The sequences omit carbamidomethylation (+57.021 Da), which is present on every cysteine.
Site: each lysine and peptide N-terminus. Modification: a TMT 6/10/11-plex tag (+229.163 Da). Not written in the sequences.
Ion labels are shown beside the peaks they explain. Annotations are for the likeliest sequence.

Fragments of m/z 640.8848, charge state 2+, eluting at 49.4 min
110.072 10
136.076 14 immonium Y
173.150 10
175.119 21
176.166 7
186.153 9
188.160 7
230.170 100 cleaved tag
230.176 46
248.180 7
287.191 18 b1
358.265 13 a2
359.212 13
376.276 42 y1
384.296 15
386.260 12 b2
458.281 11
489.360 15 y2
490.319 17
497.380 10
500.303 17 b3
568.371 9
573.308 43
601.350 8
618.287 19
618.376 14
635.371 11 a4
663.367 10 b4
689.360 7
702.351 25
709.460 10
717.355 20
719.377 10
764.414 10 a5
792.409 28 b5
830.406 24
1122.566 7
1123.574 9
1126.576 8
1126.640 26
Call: GVNYEIK [almost certain, 99%]
PTMs: only the fixed ones; Elemental formula: C53[13C]8H99N11[15N]2O16; Error: +0.7 ppm; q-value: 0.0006; From protein: Roundabout homolog 1 (ROBO1, Q9Y6N7); Taxon: Homo sapiens; Precursor neutral mass: 1279.755 Da; Residues the ladder does not order: none
Apparently also in the isolation window: EVDEQM(+15.99)LNVQNK [z=3] - 458.28 [b2], 490.32 [y2], 573.31 [b3], 618.38 [y3], 702.35 [b4], 830.41 [b5]

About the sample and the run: The sample comes from Homo sapiens. Sample details: run type: fraction series; material: cells; fraction: 4. The peptides result from digestion with trypsin. Peptides were fragmented with HCD and the spectra were recorded on Q Exactive HF.